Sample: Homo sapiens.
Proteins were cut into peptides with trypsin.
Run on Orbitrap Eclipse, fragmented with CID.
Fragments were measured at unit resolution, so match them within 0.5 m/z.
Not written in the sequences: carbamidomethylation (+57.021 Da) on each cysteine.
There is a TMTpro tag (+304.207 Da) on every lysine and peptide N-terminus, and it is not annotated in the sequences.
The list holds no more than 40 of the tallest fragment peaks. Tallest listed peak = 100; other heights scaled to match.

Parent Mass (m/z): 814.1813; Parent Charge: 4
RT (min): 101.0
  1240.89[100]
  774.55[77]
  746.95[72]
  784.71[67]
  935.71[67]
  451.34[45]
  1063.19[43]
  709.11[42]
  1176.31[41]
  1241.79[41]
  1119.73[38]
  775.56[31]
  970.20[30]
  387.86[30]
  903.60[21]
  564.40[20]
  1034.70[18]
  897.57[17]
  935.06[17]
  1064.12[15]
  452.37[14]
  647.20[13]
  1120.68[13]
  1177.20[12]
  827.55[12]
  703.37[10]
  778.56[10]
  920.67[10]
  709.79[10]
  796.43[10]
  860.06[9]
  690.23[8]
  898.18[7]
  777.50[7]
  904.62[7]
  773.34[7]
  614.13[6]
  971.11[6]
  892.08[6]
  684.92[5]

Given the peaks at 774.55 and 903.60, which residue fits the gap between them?
The peaks are 129.05 apart, matching glutamate (E) with residue mass 129.04.

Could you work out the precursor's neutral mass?
3252.696 Da, calculated as (m/z − 1.00728) × 4.

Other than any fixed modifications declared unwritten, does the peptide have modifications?
No, nothing to report.

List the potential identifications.
YDAMALGNHEFDNGVEGLIEPLLK (confidence 99%)

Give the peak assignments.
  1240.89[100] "b20(2+)"
  774.55[77] "y4"
  746.95[72] "unknown"
  784.71[67] "unknown"
  935.71[67] "unknown"
  451.34[45] "y1"
  1063.19[43] "b17(2+)"
  709.11[42] "unknown"
  1176.31[41] "b19(2+)"
  1241.79[41] "unknown"
  1119.73[38] "b18(2+)"
  775.56[31] "y4+i"
  970.20[30] "b15(2+)"
  387.86[30] "y4(2+)"
  903.60[21] "y5"
  564.40[20] "y2"
  1034.70[18] "b16(2+)"
  897.57[17] "unknown"
  935.06[17] "unknown"
  1064.12[15] "unknown"
  452.37[14] "y1+i"
  647.20[13] "unknown"
  1120.68[13] "unknown"
  1177.20[12] "unknown"
  827.55[12] "unknown"
  703.37[10] "unknown"
  778.56[10] "unknown"
  920.67[10] "b14(2+)"
  709.79[10] "unknown"
  796.43[10] "unknown"
  860.06[9] "unknown"
  690.23[8] "unknown"
  898.18[7] "unknown"
  777.50[7] "b11(2+)"
  904.62[7] "y5+i"
  773.34[7] "unknown"
  614.13[6] "unknown"
  971.11[6] "unknown"
  892.08[6] "b13(2+)"
  684.92[5] "unknown"

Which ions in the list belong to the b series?
b11, b13, b14, b15, b16, b17, b18, b19 and b20.

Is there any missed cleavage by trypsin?
Missed sites: 0.